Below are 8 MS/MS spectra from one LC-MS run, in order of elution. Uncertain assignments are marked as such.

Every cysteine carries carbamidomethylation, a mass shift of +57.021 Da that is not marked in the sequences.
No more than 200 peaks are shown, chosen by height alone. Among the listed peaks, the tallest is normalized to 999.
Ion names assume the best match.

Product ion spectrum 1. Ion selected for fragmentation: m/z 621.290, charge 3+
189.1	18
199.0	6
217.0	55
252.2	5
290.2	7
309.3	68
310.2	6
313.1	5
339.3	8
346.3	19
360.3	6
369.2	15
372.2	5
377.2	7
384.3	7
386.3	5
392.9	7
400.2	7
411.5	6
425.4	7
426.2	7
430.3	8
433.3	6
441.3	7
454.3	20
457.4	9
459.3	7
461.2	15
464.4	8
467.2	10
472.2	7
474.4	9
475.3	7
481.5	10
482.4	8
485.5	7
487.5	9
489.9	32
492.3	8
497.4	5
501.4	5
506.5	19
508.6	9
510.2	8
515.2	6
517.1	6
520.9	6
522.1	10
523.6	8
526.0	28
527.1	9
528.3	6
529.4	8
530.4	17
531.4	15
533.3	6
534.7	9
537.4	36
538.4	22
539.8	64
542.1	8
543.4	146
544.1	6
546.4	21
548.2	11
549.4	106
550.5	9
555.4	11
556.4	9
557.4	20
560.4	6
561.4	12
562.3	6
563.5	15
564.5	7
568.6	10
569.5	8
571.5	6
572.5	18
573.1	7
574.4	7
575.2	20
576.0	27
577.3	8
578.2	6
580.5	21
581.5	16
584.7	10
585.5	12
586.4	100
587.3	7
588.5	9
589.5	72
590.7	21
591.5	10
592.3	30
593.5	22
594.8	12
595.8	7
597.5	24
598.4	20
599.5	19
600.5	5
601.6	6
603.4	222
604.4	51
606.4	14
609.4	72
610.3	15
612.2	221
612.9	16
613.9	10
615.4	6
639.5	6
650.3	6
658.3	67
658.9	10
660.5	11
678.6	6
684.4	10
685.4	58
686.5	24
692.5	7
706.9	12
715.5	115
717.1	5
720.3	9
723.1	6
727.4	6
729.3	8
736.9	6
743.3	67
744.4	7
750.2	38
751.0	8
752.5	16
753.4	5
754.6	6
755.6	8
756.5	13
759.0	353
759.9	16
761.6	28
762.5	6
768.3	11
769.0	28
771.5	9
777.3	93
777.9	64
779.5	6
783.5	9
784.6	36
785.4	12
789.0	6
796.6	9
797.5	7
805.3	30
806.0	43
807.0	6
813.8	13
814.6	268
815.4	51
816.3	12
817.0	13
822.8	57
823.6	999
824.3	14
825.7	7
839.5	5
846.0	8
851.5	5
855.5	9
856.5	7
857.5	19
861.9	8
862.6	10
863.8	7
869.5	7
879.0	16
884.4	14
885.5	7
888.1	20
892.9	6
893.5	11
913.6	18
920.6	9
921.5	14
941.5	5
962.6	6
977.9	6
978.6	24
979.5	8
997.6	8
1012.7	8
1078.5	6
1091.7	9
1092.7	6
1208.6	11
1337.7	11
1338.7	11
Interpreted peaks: y3 +GPK[Label:13C(6)15N(2)] 309.3 | y6 +FND 685.4 | y7 +V 784.6 | y9 +GH 978.6 | y9++ 489.9 | y10++ +L 546.4 | y12++ +SH 658.3 | y13++ +N 715.5 | y14++ +S 759.0 | y15++ +E 823.6 | y15+++ 549.4 | b2 +SE 217.0 | b10++ 539.8 | b11++ +V 589.5 | b14++ +FND 777.3 | b15++ +G 806.0 | y10-H2O++ 537.4 | y15-H2O++ 814.6 | y15-H2O+++ 543.4 | y16-H2O+++ 586.4 | b11-H2O++ 580.5 | a7 743.3 | y6 isotope 686.5 | y7 isotope 785.4 | y9 isotope 979.5
What it could be:
  SEESNSHLGHVFNDGPK[Label:13C(6)15N(2)] (almost certain, 99%)
Theoretical neutral mass: 1860.8482 Da; Intensity explained: 54%; Taxon: Staphylococcus aureus; Precursor neutral mass: 1860.848 Da

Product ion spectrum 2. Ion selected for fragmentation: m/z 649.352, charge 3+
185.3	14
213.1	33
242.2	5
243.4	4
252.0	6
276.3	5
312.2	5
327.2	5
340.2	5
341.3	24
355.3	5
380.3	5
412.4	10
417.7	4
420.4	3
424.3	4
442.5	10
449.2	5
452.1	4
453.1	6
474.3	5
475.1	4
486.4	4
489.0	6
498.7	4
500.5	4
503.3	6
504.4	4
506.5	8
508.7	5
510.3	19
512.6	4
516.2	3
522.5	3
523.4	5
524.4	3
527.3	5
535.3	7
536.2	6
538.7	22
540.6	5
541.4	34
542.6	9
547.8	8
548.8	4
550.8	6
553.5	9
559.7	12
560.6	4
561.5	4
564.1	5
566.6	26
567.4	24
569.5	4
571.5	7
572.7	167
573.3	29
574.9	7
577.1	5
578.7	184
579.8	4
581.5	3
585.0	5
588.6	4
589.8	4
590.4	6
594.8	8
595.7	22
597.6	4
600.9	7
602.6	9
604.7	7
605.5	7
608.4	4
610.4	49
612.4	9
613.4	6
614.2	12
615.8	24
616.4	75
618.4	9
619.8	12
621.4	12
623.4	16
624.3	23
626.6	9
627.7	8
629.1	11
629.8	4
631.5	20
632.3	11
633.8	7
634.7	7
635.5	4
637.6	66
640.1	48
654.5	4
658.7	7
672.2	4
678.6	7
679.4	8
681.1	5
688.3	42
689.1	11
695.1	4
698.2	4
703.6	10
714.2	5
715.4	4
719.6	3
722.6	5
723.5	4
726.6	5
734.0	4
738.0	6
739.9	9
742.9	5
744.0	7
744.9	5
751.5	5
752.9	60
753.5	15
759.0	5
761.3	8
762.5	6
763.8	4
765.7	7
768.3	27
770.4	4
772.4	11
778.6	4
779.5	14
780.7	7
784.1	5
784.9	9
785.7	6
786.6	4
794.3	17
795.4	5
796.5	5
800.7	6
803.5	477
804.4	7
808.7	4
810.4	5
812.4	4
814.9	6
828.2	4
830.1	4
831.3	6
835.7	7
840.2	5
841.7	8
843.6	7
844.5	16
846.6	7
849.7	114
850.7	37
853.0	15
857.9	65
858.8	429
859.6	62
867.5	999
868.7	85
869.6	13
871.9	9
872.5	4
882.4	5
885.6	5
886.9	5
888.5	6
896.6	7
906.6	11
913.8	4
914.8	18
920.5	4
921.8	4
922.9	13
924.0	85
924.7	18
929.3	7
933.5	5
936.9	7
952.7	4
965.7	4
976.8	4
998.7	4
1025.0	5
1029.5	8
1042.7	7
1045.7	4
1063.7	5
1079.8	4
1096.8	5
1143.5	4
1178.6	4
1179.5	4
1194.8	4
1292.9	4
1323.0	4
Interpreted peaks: y5 541.4 | y7 +NI 768.3 | y11++ 624.3 | y12++ +E 688.3 | y13++ +E 752.9 | y14++ +T 803.5 | y15++ +Q 867.5 | y15+++ 578.7 | y16++ +L 924.0 | y16+++ 616.4 | b2 +VL 213.1 | b3 +Q 341.3 | y15-H2O+++ 572.7 | y15-H2O++ or y15-NH3++ 858.8 | y5 isotope 542.6
What it could be:
  VLQTEEQVDK[Label:13C(6)15N(2)]NIEGISK[Label:13C(6)15N(2)] (almost certain, 99%)
Theoretical neutral mass: 1945.0339 Da; Intensity explained: 60%; Taxon: Staphylococcus aureus; Precursor neutral mass: 1945.034 Da

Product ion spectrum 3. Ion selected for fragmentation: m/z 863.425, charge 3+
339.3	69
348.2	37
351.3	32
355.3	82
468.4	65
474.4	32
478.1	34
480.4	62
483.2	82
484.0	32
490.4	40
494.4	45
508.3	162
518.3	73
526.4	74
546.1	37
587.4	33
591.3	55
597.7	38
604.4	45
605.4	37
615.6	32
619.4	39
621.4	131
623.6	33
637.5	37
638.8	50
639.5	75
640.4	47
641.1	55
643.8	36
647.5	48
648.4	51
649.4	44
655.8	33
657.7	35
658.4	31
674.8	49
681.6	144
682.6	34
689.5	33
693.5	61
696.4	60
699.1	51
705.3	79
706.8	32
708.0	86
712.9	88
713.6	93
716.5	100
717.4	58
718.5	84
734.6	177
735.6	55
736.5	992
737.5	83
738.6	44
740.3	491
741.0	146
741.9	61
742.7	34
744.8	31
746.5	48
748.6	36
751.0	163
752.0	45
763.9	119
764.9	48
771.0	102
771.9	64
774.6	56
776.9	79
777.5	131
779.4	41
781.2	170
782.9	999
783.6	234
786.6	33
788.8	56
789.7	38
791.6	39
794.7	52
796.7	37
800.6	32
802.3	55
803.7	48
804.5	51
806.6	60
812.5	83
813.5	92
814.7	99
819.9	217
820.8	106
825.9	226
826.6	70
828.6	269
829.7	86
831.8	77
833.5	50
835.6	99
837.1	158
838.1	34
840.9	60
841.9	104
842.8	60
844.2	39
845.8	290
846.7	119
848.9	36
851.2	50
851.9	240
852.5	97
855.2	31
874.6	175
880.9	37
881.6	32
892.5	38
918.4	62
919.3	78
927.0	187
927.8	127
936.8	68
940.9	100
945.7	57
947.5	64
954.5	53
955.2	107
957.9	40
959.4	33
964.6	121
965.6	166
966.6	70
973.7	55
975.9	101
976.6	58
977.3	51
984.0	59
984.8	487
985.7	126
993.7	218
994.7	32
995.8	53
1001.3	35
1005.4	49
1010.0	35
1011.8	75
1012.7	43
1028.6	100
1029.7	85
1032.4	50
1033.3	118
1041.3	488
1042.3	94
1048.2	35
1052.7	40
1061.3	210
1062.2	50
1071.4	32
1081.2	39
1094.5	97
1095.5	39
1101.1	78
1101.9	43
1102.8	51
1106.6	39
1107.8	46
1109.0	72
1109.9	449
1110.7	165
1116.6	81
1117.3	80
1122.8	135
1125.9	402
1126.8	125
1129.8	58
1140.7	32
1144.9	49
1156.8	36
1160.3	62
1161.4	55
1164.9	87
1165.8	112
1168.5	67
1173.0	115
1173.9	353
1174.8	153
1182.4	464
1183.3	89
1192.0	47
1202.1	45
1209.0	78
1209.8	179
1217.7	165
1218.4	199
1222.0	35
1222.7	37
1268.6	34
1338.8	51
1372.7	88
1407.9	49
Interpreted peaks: y3 +IAK[Label:13C(6)15N(2)] 339.3 | y4 +E 468.4 | y6 +NV 681.6 | y7 +F 828.6 | y8 +H 965.6 | y12++ 712.9 | y13++ +K[Label:13C(6)15N(2)] 781.2 | y14++ +E 845.8 | y15++ +Y 927.0 | y16++ +D 984.8 | y17++ +L 1041.3 | y18++ +H 1109.9 | y18+++ 740.3 | y20++ +GA 1173.9 | y20+++ 782.9 | b5 508.3 | b6 +L 621.4 | b7 +D 736.5 | b9 +YE 1028.6 | b18++ 1061.3 | b19++ +E 1125.9 | b20++ +I 1182.4 | b21++ +A 1217.7 | b7-H2O 718.5 | b14++ or b21+++ 812.5 | y6 isotope 682.6 | b7 isotope 737.5 | y7 isotope 829.7 | y8 isotope 966.6
What it could be:
  LEGAHLDYEK[Label:13C(6)15N(2)]ENSEHFNVEIAK[Label:13C(6)15N(2)] (almost certain, 99%)
Theoretical neutral mass: 2587.2525 Da; Intensity explained: 39%; Taxon: Staphylococcus aureus; Precursor neutral mass: 2587.253 Da

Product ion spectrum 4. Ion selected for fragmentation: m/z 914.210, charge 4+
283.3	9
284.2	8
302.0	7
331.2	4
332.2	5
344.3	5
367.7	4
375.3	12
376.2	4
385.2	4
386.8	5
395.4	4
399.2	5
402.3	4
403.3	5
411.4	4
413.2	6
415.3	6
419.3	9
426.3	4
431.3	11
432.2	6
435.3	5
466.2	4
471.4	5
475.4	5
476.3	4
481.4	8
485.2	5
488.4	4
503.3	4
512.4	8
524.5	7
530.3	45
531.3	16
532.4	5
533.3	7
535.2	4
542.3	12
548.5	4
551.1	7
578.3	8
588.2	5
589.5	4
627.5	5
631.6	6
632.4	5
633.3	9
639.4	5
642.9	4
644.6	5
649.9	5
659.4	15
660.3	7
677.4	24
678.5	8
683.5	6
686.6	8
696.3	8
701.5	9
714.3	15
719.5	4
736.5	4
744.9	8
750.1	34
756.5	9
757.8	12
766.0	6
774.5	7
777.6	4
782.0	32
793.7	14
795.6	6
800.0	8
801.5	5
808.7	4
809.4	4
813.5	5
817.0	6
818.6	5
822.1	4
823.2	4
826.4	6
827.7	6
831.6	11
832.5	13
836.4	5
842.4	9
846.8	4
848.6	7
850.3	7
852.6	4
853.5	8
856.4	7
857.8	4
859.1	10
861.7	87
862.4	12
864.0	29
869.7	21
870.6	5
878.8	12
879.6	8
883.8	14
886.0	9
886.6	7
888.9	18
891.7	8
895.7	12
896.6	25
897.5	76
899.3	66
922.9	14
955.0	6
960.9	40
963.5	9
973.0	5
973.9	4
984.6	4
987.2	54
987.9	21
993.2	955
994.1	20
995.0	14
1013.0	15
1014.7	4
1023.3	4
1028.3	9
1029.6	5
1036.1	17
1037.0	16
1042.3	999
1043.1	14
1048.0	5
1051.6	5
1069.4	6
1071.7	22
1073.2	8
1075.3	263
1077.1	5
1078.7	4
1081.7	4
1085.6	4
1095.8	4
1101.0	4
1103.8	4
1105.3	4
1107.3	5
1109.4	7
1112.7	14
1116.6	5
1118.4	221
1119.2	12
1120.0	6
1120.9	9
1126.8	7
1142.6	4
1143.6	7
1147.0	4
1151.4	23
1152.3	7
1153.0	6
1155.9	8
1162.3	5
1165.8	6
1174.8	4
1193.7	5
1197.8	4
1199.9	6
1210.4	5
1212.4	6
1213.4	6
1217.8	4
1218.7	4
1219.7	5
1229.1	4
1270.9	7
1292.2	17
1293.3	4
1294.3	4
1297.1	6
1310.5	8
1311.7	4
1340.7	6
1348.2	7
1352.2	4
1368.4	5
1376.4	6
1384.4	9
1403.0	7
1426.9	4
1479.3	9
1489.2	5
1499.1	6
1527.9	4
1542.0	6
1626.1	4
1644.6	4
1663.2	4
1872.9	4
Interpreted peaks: y13++ 750.1 | y18++ 1042.3 | y24+++ 861.7 | y27+++ +IAL 960.9 | y28+++ +P 993.2 | y30+++ +VF 1075.3 | y32+++ +VE 1151.4 | b5 530.3 | b6 +F 677.4 | b10 1071.7 | b22-H2O++ or y31+++ 1118.4 | b5 isotope 531.3 | b6 isotope 678.5
What it could be:
  SDVEVFPIALGTN[Deamidated]AVGGHNLYPNLDEEQGKDVVR (less likely, 35%)
  SDVEVFPIALGTNAVGGHNLYPNLDEEQGKDVVR via the M+1 peak (less likely, 20%)
  SDVEVFPIALGTNAVGGHN[Deamidated]LYPNLDEEQGKDVVR (less likely, 15%)
  SDVEVFPIALGTNAVGGHNLYPN[Deamidated]LDEEQGKDVVR (less likely, 10%)
Precursor neutral mass: 3652.811 Da

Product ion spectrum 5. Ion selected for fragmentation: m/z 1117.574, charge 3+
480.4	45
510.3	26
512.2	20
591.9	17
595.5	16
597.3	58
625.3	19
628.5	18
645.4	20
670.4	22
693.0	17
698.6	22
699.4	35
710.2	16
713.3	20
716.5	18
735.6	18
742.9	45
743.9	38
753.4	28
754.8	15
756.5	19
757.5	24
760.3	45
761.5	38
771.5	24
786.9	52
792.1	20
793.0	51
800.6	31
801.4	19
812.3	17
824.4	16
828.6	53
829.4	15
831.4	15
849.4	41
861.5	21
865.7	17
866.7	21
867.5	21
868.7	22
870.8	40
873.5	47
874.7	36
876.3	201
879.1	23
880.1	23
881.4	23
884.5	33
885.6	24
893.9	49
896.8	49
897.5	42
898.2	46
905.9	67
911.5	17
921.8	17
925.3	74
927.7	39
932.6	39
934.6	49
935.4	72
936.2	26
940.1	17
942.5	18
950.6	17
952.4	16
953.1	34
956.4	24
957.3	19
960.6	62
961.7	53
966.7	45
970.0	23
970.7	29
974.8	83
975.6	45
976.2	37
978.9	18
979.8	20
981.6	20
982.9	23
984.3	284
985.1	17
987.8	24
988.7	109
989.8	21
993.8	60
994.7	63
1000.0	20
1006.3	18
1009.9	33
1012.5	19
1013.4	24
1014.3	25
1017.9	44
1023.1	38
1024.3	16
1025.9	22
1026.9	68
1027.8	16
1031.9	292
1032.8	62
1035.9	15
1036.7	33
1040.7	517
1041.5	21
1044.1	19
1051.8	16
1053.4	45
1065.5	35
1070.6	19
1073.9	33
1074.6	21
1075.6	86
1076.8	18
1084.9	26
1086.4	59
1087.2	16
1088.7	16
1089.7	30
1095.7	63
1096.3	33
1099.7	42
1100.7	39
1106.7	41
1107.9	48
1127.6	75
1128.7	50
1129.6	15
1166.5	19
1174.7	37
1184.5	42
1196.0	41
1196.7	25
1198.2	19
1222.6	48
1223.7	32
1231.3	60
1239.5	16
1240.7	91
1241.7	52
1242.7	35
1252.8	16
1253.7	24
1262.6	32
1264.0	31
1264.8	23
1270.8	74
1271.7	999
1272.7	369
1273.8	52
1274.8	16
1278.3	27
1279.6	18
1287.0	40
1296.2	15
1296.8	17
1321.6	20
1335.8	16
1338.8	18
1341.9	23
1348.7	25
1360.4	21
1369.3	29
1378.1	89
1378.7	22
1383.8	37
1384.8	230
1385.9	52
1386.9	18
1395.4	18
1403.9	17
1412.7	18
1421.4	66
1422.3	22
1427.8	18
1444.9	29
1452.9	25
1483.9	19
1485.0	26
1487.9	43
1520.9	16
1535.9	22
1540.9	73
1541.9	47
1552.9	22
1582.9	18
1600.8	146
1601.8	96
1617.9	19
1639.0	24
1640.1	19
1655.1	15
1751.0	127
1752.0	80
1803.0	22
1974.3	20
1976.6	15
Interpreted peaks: y4 510.3 | y5 +S 597.3 | y6 +Y 760.3 | y7 +L 873.5 | y8 +S 960.6 | y9 +D 1075.6 | y10 +V 1174.7 | y11 +P 1271.7 | y12 +I 1384.8 | y14 +GV 1540.9 | y16 +PI 1751.0 | y16++ 876.3 | y17++ +L 932.6 | b7 699.4 | b11 1184.5 | b15 1600.8 | b19++ 984.3 | b20++ +I 1040.7 | b26++ 1378.1 | b20-H2O++ 1031.9 | y9 isotope 1076.8 | y11 isotope 1272.7 | y12 isotope 1385.9 | y14 isotope 1541.9 | b15 isotope 1601.8 | y16 isotope 1752.0
What it could be:
  GR[Label:13C(6)15N(4)]GYALAEQNNTSDLPIGVIPVDSLYSPVER[Label:13C(6)15N(4)] (almost certain, 99%)
Theoretical neutral mass: 3349.7057 Da; Intensity explained: 43%; Taxon: Staphylococcus aureus; Precursor neutral mass: 3349.700 Da

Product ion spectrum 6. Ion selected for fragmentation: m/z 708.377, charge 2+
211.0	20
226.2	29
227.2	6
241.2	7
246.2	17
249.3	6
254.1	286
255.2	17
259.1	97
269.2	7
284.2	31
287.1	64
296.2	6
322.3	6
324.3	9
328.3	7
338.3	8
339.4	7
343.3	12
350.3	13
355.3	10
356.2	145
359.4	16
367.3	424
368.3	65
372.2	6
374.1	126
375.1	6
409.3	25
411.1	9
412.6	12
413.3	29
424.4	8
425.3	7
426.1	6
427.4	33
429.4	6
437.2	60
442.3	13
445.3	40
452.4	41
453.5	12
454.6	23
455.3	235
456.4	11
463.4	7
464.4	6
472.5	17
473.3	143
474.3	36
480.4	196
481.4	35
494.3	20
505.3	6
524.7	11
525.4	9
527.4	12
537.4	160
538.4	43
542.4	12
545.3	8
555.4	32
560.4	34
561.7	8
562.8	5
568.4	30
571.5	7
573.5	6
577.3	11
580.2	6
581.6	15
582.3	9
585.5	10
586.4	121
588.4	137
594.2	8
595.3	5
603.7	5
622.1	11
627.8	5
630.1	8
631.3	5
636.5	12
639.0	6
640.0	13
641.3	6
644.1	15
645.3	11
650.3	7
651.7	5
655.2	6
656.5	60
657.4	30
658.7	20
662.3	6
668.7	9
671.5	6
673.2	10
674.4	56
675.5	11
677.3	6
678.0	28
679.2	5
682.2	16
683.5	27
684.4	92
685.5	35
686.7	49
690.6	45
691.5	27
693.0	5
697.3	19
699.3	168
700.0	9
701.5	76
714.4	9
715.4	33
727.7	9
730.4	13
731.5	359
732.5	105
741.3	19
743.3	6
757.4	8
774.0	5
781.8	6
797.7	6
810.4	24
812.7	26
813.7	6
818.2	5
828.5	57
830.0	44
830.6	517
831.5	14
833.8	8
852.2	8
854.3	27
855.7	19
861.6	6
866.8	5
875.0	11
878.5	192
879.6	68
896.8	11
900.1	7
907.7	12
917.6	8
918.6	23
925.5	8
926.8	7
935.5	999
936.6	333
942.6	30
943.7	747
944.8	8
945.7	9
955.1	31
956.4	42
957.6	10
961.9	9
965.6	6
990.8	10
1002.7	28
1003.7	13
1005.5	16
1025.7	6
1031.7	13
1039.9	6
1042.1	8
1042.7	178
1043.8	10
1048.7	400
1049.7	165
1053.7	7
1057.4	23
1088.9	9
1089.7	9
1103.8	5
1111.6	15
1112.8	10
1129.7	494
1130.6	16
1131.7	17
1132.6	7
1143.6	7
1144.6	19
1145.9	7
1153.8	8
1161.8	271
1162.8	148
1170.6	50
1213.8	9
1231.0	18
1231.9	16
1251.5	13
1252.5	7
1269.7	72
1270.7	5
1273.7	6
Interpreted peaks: y4 474.3 | y5 +N 588.4 | y6 +L 701.5 | y7 +E 830.6 | y8 +L 943.7 | y9 +V 1042.7 | y10 +S 1129.7 | b2 +[Delta:H(2)C(2)]-EM 287.1 | b3 +S 374.1 | b4 +V 473.3 | b5 +L 586.4 | b6 +E 715.4 | b7 +L 828.5 | b8 +N 942.6 | b9 +D 1057.4 | b10 +L 1170.6 | b11 +V 1269.7 | y6-H2O 683.5 | y6-NH3 684.4 | b3-H2O 356.2 | b4-H2O 455.3 | b5-H2O 568.4 | b7-H2O 810.4 | a2 259.1 | a4 445.3 | precursor-H2O++ 699.3 | b3 isotope 375.1 | b4-H2O isotope 456.4 | y6-NH3 isotope 685.5 | y7 isotope 831.5 | y8 isotope 944.8 | y9 isotope 1043.8 | y10 isotope 1130.6 | b11 isotope 1270.7
What it could be:
  [Delta:H(2)C(2)]-EMSVLELNDLVK (more likely than not, 80%)
Precursor neutral mass: 1414.739 Da

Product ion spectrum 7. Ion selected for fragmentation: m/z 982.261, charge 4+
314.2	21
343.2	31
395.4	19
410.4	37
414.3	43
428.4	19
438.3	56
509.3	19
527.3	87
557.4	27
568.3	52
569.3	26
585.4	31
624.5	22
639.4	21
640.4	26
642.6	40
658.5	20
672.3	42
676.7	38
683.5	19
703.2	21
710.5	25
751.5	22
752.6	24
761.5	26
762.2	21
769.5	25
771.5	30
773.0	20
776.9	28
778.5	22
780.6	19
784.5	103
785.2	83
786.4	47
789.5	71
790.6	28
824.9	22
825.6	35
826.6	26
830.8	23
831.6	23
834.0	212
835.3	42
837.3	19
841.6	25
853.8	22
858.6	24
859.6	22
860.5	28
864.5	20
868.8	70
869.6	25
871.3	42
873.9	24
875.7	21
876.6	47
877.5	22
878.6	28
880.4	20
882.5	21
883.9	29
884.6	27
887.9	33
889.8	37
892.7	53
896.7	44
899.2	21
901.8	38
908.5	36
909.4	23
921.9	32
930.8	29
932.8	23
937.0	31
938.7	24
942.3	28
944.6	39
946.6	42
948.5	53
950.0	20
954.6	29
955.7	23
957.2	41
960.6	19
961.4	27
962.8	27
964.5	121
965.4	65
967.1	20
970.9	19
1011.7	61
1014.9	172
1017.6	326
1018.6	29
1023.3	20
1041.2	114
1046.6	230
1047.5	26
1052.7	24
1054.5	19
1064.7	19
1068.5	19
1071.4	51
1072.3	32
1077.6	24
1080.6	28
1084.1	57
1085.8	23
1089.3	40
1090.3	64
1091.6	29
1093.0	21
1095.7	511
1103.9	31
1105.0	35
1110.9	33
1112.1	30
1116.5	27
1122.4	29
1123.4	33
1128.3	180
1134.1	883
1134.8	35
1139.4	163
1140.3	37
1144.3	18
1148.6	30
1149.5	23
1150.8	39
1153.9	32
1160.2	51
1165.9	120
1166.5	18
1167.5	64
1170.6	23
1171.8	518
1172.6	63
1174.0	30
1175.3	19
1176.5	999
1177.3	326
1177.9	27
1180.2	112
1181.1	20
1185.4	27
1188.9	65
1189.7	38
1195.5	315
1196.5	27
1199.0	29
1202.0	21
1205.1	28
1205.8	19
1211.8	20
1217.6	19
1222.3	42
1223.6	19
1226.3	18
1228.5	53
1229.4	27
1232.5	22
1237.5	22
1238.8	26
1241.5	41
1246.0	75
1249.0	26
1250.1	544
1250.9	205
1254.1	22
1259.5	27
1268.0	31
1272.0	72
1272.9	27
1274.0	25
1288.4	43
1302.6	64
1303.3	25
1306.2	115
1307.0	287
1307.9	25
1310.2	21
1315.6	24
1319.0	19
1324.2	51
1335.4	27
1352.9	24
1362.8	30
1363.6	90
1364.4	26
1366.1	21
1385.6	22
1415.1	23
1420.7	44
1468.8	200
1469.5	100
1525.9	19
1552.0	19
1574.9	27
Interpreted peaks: y18++ 1014.9 | y21++ +PLL 1176.5 | y21+++ 784.5 | y22++ +F 1250.1 | y23++ +L 1306.2 | y26++ +PNL 1468.8 | y27+++ +N 1017.6 | y28+++ +S 1046.6 | y29+++ +F 1095.7 | b4 343.2 | b6 +AI 527.3
What it could be:
  GADVAIDFSNPNLLFPLLDEDFHLPLVVATTGEKEK via the M+1 peak (less likely, 20%)
  GADVAIDFSNPN[Deamidated]LLFPLLDEDFHLPLVVATTGEKEK (less likely, 15%)
  GADVAIDFSN[Deamidated]PNLLFPLLDEDFHLPLVVATTGEKEK (less likely, 5%)
Precursor neutral mass: 3925.015 Da (M+1 peak)

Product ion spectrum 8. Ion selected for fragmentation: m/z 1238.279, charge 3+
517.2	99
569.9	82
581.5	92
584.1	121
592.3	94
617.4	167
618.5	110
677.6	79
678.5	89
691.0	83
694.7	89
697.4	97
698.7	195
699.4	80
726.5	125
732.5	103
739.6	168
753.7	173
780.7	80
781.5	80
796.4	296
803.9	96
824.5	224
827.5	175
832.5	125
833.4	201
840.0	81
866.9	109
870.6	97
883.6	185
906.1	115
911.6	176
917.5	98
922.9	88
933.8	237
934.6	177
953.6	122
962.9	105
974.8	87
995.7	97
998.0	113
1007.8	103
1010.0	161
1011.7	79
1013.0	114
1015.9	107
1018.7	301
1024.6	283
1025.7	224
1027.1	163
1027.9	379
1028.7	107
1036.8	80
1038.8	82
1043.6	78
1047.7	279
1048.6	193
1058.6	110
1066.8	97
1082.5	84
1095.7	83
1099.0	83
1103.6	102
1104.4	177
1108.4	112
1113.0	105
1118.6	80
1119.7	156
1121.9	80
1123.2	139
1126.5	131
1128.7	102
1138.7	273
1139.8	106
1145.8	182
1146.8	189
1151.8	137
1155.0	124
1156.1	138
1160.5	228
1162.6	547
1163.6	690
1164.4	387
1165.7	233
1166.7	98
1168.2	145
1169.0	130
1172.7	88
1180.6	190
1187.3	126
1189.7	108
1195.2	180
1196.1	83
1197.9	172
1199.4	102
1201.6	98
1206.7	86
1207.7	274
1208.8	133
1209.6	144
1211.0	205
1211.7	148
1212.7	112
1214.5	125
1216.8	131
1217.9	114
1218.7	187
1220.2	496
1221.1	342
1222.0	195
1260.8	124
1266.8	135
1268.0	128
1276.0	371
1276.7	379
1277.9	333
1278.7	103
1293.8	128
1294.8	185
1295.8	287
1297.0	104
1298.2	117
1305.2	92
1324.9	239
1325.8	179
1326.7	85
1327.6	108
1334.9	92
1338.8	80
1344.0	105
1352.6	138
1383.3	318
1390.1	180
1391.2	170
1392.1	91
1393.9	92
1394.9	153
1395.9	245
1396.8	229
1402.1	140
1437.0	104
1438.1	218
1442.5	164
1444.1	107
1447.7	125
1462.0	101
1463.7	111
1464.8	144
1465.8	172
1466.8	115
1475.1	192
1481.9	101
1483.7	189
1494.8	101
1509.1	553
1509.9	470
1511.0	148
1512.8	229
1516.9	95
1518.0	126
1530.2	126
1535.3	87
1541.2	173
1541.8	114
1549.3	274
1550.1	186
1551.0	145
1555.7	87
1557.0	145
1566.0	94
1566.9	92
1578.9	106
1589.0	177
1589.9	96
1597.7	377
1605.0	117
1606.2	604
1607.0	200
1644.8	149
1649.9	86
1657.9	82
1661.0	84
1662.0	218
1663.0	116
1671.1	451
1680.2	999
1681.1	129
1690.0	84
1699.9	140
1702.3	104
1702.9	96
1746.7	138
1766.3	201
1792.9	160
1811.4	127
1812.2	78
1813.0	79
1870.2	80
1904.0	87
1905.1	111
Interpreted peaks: y5 617.4 | y7 +TN 832.5 | y9 +NT 1047.7 | y10 +D 1162.6 | y13 +QII 1516.9 | y15 +GS 1661.0 | y17 +NE 1904.0 | y22++ 1195.2 | b8 824.5 | b9 +S 911.6 | b10 +I 1024.6 | b11 +N 1138.7 | b14 +WAL 1509.1 | b15 +G 1566.0 | b16-NH3 1662.0 | y11 or b24++ 1276.0 | b10 isotope 1025.7 | y9 isotope 1048.6 | b11 isotope 1139.8 | b14 isotope 1509.9 | b15 isotope 1566.9 | b16-NH3 isotope 1663.0 | y17 isotope 1905.1
What it could be:
  R[Label:13C(6)15N(4)]GITEADASINWALGLMNEGSQIIDNTTNLFGDR[Label:13C(6)15N(4)] (more likely than not, 65%)
Precursor neutral mass: 3711.815 Da

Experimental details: Source species: Staphylococcus aureus subsp. aureus str. Newman. Proteolytic enzyme: trypsin. Fragmentation method: CID. Fragments were measured at unit resolution, so match them within 0.5 m/z.